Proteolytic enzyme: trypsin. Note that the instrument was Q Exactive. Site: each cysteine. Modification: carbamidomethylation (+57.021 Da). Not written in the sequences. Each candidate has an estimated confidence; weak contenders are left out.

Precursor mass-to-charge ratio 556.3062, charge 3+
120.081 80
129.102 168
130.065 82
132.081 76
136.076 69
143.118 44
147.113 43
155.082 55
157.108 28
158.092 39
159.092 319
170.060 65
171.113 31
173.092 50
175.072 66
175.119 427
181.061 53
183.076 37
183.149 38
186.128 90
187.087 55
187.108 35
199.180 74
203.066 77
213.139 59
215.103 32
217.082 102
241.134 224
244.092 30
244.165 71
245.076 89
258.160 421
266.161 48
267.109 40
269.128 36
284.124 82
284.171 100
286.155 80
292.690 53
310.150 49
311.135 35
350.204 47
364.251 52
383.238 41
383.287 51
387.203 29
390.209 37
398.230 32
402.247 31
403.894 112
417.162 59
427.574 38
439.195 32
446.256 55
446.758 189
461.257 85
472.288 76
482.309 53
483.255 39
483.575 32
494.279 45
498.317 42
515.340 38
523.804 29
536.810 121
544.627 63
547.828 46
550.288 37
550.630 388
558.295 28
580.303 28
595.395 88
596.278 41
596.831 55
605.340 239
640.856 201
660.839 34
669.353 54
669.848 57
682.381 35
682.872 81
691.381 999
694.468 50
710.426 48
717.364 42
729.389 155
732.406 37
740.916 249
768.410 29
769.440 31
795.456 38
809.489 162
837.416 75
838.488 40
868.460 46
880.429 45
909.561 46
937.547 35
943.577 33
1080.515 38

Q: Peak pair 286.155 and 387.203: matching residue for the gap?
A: It works out to 101.048, which fits threonine (T) (residue mass 101.048).

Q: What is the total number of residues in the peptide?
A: 14 amino acid residues.

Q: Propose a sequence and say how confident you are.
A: WVTAHESELVALRR
Chance of being right: 0.99

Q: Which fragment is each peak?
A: VA-28 internal 143.12, TA-18 internal 155.08, y1-18 157.11, y1-17 158.09, W immonium 159.09, VA internal 171.11, TA internal 173.09, y1 175.12, ES internal 217.08, a2 258.16, HE internal 267.11, b2 286.16, TAH internal 310.15, y6(2+) 364.25, b3 387.20, y11(3+) 427.57, TAHE internal 439.20, y12(3+) 461.26, y8(2+) 472.29, y13(3+) 494.28, y4-17 498.32, y4 515.34, y9(2+) 536.81, parent-17(3+) 550.63, y10-17(2+) 596.83, y10(2+) 605.34, y11(2+) 640.86, y12-18(2+) 682.38, y12-17(2+) 682.87, y12(2+) 691.38, y13-17(2+) 732.41, y13(2+) 740.92, y8 943.58
Looks chimeric with: DSVDVLVVHK/2 at m/z 555.81, with y1 147.11, b2 203.07, y2 284.17, y3 383.24, b4 417.16, y4 482.31, y5 595.40, y7 809.49